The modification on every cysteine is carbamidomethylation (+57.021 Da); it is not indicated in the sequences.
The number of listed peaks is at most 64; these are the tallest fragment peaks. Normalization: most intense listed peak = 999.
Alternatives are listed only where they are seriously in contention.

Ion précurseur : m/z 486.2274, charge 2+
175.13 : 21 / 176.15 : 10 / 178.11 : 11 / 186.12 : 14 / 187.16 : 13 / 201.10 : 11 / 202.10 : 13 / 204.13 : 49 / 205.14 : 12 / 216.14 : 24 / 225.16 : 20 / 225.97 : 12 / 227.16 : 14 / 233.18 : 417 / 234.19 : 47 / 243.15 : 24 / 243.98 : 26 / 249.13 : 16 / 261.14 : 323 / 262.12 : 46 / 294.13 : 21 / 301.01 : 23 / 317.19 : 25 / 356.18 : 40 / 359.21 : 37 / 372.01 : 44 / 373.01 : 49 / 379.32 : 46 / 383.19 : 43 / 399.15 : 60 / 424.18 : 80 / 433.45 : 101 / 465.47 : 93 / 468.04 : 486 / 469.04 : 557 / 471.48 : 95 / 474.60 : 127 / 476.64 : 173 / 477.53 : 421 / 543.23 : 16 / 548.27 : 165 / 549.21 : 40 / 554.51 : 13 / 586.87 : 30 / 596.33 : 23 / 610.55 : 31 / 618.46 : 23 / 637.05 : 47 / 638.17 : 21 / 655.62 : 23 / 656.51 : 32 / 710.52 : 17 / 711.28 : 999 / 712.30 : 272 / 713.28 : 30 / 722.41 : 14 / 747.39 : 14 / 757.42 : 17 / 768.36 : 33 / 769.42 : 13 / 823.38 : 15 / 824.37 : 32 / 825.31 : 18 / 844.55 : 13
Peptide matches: {"FLYGDGN[Deamidated]GK": 0.95}
Mods: deamidation on N7
Molecular formula: C44H62N10O15
Calculated monoisotopic mass: 970.4396 Da
Precursor error: +0.7 ppm
Bonds covered: 5 of 8
Stretches of unproven order: G4-D5, G6-N7, G8-K9
Labelled peaks:
mz,ion
204.13,y2
233.18,a2
243.15,b2-H2O
261.14,b2
356.18,y7++
359.21,y4-NH3
424.18,b3
477.53,p-H2O++
548.27,y6
549.21,y6 iso1
596.33,b5
711.28,y7
712.30,y7 iso1
768.36,b7
769.42,b7 iso1
824.37,y8

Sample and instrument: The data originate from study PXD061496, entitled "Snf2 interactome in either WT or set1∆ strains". This one is from Saccharomyces cerevisiae. Experimental condition: material: Snf2-GFP affinity purification; extract: GFP nanobody pull-down, in-gel trypsin digest. Proteins were cut into peptides with trypsin. MS instrument: Orbitrap Fusion. Fragment masses are of low resolution, good to about 0.5 m/z.